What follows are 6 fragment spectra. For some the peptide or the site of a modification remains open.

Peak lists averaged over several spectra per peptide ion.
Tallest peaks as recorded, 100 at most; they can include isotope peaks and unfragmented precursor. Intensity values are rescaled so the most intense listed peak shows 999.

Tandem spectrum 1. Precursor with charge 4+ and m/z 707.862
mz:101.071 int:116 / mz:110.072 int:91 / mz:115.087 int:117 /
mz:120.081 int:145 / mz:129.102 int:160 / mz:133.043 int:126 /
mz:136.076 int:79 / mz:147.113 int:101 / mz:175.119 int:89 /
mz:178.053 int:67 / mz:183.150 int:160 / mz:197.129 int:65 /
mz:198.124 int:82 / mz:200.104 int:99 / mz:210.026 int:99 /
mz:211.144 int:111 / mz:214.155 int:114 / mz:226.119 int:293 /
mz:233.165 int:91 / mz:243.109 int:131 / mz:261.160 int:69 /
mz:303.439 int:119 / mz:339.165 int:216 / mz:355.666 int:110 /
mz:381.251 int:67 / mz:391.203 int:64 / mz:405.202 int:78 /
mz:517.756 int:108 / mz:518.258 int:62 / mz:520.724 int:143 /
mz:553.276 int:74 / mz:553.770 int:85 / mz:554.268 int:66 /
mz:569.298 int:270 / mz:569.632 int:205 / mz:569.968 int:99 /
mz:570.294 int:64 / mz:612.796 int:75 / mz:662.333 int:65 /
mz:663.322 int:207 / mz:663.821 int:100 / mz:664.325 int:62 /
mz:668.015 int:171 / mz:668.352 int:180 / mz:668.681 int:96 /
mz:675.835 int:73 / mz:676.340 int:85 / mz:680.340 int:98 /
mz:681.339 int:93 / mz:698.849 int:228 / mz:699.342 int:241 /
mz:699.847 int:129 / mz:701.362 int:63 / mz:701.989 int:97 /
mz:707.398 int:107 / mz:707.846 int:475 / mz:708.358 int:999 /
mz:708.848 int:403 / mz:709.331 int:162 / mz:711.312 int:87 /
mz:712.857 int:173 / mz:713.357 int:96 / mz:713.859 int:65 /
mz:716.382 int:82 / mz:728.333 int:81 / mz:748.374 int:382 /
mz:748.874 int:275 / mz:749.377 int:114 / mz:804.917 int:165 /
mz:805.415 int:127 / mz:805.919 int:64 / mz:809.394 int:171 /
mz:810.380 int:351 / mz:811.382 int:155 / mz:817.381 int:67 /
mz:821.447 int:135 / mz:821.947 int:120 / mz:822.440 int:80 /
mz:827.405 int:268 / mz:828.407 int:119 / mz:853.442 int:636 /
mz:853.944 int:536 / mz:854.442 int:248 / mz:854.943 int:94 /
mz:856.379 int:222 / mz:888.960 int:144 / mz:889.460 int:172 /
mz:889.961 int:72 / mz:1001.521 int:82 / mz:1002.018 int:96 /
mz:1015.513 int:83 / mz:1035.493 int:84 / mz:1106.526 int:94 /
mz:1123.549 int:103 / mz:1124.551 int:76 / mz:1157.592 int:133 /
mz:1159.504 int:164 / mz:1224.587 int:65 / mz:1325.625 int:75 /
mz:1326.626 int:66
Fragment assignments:
101.071  a1
110.072  immonium H
136.076  immonium Y
175.119  y1
183.150  internal-PL-CO
197.129  internal-VP
198.124  internal-PQ-CO
200.104  internal-QA
211.144  internal-PL
214.155  a2
226.119  internal-PQ
355.666  b6-H2O^2
381.251  internal-PLAV
391.203  internal-HGVP
517.756  b9-H2O^2
518.258  b9-H2O^2 M+1
553.276  b10-H2O^2
553.770  b10-NH3^2
554.268  b10-NH3^2 M+1
569.298  y16^3
569.632  y16^3 M+1
569.968  y16^3 M+2
570.294  y16^3 M+3
612.796  y11^2
662.333  y6-H2O
663.322  y12^2
663.821  y12^2 M+1
664.325  y12^2 M+2
668.015  y19^3
668.352  y19^3 M+1
668.681  y19^3 M+2
680.340  y6
711.312  b6-NH3
712.857  y13^2
713.357  y13^2 M+1
713.859  y13^2 M+2
716.382  y14-CH4SO^2
728.333  b6
748.374  y14^2
748.874  y14^2 M+1
749.377  y14^2 M+2
804.917  y15^2
805.415  y15^2 M+1
805.919  y15^2 M+2
809.394  b7-H2O
810.380  b7-NH3
811.382  b7-NH3 M+1
821.447  y16-CH4SO^2
821.947  y16-CH4SO^2 M+1
822.440  y16-CH4SO^2 M+2
827.405  b7
828.407  b7 M+1
853.442  y16^2
853.944  y16^2 M+1
854.442  y16^2 M+2
854.943  y16^2 M+3
888.960  y17^2
889.460  y17^2 M+1
889.961  y17^2 M+2
1001.521  y19^2
1002.018  y19^2 M+1
1035.493  b9-NH3
1106.526  b10-NH3
1123.549  b10
1124.551  b10 M+1
1224.587  y11
1325.625  y12
1326.626  y12 M+1
Ranked matches:
1. QIYEHGVPQAPLAVTGETEKTGTM(ox)VR - 0.99

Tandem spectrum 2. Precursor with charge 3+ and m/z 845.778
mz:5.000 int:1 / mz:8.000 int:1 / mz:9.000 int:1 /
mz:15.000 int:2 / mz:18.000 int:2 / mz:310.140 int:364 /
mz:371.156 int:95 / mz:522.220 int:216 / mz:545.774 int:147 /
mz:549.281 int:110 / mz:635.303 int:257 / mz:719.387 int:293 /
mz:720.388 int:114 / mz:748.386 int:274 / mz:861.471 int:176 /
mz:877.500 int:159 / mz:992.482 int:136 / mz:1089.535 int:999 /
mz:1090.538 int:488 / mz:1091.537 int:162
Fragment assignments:
310.140  b3
371.156  internal-PGTD
522.220  b5
549.281  y4
635.303  b6
719.387  y6
720.388  a7
748.386  b7
861.471  b8
992.482  y9
1089.535  y10
1090.538  y10 M+1
1091.537  y10 M+2
Ranked matches:
1. Q(pyro)TPPDLILLDLMLPGTDGLTLC(cam)R - 0.90

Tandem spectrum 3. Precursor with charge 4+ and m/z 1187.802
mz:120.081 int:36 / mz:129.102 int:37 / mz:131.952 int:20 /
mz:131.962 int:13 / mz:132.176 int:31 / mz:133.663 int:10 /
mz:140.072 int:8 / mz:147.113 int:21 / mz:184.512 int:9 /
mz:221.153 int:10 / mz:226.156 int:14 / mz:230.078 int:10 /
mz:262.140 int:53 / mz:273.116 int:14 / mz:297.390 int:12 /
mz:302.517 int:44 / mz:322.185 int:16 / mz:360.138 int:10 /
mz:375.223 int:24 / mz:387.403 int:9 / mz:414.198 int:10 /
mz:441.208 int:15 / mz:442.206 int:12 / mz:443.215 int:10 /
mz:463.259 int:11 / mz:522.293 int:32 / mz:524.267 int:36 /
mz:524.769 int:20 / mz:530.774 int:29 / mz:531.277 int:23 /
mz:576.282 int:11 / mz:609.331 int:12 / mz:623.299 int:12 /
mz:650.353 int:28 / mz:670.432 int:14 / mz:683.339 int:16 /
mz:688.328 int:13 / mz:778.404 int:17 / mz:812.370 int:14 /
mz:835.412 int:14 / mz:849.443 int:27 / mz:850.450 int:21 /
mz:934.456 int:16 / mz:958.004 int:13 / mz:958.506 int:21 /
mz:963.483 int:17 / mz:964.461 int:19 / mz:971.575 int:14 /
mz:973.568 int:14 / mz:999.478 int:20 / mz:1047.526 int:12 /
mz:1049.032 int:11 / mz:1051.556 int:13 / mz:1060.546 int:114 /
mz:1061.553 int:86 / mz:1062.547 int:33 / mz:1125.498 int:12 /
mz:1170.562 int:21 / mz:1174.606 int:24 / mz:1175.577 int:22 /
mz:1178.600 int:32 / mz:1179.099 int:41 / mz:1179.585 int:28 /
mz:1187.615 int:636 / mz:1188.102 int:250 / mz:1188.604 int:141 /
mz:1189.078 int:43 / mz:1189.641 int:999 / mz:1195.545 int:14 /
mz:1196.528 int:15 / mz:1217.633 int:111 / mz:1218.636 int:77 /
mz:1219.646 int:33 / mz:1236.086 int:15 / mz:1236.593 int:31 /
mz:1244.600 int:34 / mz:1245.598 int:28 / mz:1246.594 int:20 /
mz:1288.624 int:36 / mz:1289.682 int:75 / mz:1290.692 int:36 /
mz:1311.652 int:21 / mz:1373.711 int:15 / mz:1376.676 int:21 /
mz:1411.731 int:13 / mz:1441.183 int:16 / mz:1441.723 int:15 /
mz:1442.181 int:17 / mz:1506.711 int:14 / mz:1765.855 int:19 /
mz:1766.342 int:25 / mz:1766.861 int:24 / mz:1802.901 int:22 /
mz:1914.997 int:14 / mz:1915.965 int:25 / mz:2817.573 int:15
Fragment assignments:
120.081  immonium F
129.102  y1-H2O
147.113  y1
226.156  b2
262.140  y2
375.223  y3
522.293  y4
530.774  y9^2
531.277  y9^2 M+1
650.353  y5
778.404  y6
849.443  y7
850.450  y7 M+1
963.483  y8
1060.546  y9
1061.553  y9 M+1
1062.547  y9 M+2
1175.577  y10
1441.183  b27^2
1506.711  b28^2
Ranked matches:
1. PKPTETDTTTGTPSGGFLLEPQHNVM(ox)QMGGDFANN(deam)PNAQQFIDK - 0.25
2. PKPTETDTTTGTPSGGFLLEPQHN(deam)VM(ox)QMGGDFANNPNAQQFIDK - 0.25
3. PKPTETDTTTGTPSGGFLLEPQHN(deam)VMQM(ox)GGDFANNPNAQQFIDK - 0.20
4. PKPTETDTTTGTPSGGFLLEPQHNVM(ox)QMGGDFAN(deam)NPNAQQFIDK - 0.10

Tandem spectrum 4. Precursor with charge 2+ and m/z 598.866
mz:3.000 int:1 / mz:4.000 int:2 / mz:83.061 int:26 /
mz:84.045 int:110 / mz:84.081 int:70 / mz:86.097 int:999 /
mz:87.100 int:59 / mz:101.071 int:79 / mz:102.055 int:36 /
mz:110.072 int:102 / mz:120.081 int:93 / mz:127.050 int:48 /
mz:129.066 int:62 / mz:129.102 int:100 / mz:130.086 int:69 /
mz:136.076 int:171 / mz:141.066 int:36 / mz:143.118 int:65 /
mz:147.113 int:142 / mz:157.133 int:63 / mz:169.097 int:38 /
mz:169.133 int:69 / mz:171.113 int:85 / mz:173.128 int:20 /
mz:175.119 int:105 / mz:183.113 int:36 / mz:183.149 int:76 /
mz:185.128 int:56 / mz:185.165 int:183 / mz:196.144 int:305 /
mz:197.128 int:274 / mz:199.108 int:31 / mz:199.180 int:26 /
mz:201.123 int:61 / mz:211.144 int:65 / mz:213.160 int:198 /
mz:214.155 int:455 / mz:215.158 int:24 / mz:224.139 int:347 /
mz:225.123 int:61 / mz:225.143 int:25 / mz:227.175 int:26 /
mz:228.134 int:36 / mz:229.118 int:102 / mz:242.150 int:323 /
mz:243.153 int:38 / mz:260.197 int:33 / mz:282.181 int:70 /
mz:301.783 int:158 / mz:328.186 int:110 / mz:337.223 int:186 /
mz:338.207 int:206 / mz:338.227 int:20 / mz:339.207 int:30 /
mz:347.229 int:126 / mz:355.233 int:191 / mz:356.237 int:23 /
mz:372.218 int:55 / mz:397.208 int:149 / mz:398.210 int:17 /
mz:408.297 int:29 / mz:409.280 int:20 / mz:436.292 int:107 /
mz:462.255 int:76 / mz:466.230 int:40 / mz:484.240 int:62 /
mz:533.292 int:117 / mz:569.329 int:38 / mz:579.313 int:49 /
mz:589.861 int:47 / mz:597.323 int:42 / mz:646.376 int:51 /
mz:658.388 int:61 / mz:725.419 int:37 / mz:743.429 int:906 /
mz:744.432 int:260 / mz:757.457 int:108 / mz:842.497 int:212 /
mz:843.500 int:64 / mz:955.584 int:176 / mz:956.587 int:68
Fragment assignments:
84.045  immonium Q-NH3
84.081  immonium K-NH3
86.097  immonium L/I
87.100  immonium L/I M+1
101.071  a1
129.102  y1-H2O
130.086  y1-NH3
147.113  y1
157.133  internal-LA-CO
169.133  internal-VP-CO
173.128  internal-SL-CO
183.113  internal-SL-H2O
183.149  internal-PL-CO
185.128  internal-LA
185.165  internal-IV-CO
197.128  internal-VP
199.180  internal-LI-CO
201.123  internal-SL
211.144  internal-PL
213.160  internal-IV
214.155  a2
215.158  a2 M+1
224.139  b2-H2O
225.123  b2-NH3
225.143  b2-H2O M+1
227.175  internal-LI
242.150  b2
243.153  b2 M+1
260.197  y2
282.181  internal-PLA
337.223  b3-H2O
338.207  b3-NH3
338.227  b3-H2O M+1
339.207  b3-NH3 M+1
347.229  y3
355.233  b3
356.237  b3 M+1
372.218  y7^2
397.208  internal-PLAD
398.210  internal-PLAD M+1
436.292  b4-H2O
462.255  y4
484.240  internal-PLADS
533.292  y5
589.861  precursor-H2O^2
597.323  internal-PLADSL
646.376  y6
725.419  y7-H2O
743.429  y7
744.432  y7 M+1
842.497  y8
843.500  y8 M+1
955.584  y9
956.587  y9 M+1
Ranked matches:
1. QLIVPLADSLK - 0.99

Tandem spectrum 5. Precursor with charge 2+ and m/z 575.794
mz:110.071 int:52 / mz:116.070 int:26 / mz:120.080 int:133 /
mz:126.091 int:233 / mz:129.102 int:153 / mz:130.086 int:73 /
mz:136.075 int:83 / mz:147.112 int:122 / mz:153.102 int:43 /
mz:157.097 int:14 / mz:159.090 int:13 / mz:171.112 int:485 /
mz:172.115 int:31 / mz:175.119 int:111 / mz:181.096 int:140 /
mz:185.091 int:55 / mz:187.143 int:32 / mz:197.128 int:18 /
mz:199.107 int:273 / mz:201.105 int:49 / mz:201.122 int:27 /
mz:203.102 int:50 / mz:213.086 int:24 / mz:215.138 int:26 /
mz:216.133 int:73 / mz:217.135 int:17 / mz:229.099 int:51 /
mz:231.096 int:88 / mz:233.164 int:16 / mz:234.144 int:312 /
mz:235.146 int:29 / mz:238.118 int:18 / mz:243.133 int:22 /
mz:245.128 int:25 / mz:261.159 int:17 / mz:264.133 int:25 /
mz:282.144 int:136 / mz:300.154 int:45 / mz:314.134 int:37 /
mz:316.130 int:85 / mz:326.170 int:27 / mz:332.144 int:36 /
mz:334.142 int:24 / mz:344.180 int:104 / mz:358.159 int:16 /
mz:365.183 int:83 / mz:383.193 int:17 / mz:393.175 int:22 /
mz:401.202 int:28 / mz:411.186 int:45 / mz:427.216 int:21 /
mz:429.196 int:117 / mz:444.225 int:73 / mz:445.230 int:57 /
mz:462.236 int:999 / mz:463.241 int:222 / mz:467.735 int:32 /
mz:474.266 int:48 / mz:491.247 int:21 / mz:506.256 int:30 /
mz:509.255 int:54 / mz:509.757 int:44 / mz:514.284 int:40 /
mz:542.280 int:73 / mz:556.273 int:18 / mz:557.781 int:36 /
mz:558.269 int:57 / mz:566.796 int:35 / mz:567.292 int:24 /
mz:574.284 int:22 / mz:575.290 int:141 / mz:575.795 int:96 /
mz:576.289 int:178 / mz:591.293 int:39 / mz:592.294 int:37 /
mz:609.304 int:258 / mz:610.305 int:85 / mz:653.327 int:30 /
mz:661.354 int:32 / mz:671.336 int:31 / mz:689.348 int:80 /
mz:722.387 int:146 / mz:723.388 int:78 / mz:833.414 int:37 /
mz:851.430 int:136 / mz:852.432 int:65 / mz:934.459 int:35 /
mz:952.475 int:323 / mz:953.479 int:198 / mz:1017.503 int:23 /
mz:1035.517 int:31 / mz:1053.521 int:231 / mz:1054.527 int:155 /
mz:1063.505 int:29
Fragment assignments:
120.080  immonium F
129.102  y1-H2O
130.086  y1-NH3
147.112  y1
171.112  a2
172.115  a2 M+1
181.096  b2-H2O
185.091  internal-TT-H2O
199.107  b2
201.105  internal-PM-CO
203.102  internal-TT
213.086  internal-TE-H2O
215.138  internal-EL-CO
216.133  y2-H2O
217.135  internal-FP-CO
229.099  internal-PM
231.096  internal-TE
233.164  internal-LF-CO
234.144  y2
235.146  y2 M+1
243.133  internal-EL
245.128  internal-FP
261.159  internal-LF
282.144  b3-H2O
300.154  b3
314.134  internal-TTE-H2O
316.130  internal-PMS
326.170  internal-TEL-H2O
332.144  internal-TTE
344.180  internal-TEL
365.183  y3
401.202  a4
411.186  b4-H2O
429.196  b4
444.225  y4-H2O
445.230  internal-TTEL
462.236  y4
463.241  y4 M+1
467.735  y8-H2O^2
491.247  internal-TELF
514.284  a5
542.280  b5
575.795  precursor^2
591.293  y5-H2O
609.304  y5
610.305  y5 M+1
661.354  a6
671.336  b6-H2O
689.348  b6
722.387  y6
723.388  y6 M+1
833.414  y7-H2O
851.430  y7
852.432  y7 M+1
934.459  y8-H2O
952.475  y8
953.479  y8 M+1
1035.517  y9-H2O
1053.521  y9
1054.527  y9 M+1
Ranked matches:
1. PTTELFPMSK - 0.99

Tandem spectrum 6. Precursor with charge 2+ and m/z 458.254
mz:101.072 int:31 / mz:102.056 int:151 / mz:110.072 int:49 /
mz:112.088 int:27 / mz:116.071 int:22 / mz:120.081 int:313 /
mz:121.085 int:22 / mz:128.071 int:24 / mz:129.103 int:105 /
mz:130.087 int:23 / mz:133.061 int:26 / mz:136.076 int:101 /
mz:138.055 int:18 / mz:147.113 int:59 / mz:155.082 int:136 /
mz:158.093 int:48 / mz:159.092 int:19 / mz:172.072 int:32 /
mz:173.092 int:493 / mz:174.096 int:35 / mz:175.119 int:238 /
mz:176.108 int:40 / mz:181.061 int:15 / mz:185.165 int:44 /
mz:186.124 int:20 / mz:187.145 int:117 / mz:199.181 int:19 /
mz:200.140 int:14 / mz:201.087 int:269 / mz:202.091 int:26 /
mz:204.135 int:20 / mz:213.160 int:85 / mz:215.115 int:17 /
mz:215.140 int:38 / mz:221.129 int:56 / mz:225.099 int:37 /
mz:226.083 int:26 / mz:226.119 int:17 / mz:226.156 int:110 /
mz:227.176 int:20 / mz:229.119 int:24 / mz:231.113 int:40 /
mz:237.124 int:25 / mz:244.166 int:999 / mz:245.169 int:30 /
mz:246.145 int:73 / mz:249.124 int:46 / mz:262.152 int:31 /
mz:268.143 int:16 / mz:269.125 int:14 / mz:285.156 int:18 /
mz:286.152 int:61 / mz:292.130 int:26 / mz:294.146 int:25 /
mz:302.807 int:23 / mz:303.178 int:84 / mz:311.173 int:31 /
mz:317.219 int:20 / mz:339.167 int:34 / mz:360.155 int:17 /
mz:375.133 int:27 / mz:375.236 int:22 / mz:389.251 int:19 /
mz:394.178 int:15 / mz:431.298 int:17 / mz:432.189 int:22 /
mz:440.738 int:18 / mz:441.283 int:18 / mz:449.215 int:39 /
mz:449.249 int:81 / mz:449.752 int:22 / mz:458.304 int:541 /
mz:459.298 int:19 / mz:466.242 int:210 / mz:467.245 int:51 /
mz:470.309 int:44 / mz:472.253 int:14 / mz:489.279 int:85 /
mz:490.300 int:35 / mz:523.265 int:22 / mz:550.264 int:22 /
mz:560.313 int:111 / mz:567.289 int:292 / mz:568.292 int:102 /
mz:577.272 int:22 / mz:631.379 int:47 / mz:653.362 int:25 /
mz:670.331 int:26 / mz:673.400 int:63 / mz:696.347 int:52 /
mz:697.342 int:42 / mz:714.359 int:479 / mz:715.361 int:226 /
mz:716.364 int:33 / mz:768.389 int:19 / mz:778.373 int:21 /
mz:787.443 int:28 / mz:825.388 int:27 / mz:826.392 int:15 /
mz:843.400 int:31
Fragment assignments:
101.072  a1
112.088  immonium R-NH3
158.093  y1-NH3
175.119  y1
215.115  a2
225.099  b2-H2O
226.083  b2-NH3
262.152  y2
339.167  b3-NH3
375.236  y3
449.249  precursor-H2O^2
449.752  precursor-H2O^2 M+1
472.253  y4-NH3
489.279  y4
523.265  b5-H2O
560.313  y5
673.400  y6
787.443  y7
Ranked matches:
1. QNLANLSR - 0.90

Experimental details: Sampled organism(s): Escherichia coli. Precursor fragmentation: HCD.